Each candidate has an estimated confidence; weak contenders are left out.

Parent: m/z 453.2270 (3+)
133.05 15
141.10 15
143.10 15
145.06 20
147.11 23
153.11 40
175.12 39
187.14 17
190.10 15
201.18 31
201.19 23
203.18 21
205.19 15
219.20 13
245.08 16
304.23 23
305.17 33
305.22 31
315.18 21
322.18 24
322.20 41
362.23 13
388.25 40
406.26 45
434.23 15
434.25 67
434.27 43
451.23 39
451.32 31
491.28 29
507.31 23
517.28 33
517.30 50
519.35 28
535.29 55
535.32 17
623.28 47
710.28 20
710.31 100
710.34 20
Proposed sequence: [iTRAQ8plex]-ETISGDEFR
Probability: 80%
Close rivals: [iTRAQ8plex]-ETLSGDEFR (prob. 20%)
The sequence fits with Ile and with Leu.
What each peak is for the first candidate: 175.12 = y1, 245.08 = internal DE, 305.17 = y2-NH3, 406.26 = a1, 434.25 = b1, 451.23 = y3, 507.31 = a2, 517.30 = b2-H2O, 535.29 = b2, 623.28 = y5, 710.31 = y6

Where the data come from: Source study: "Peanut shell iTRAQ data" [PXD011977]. The sample was obtained from Arachis hypogaea. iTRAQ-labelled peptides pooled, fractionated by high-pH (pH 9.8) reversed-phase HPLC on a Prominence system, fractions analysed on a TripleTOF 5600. Experimental condition: run type: fraction series; material: shell; extract: high-pH reversed-phase peptide fraction; itraq channels: mixed treatment conditions. Digestion was done with trypsin. MS/MS acquired on TripleTOF 5600.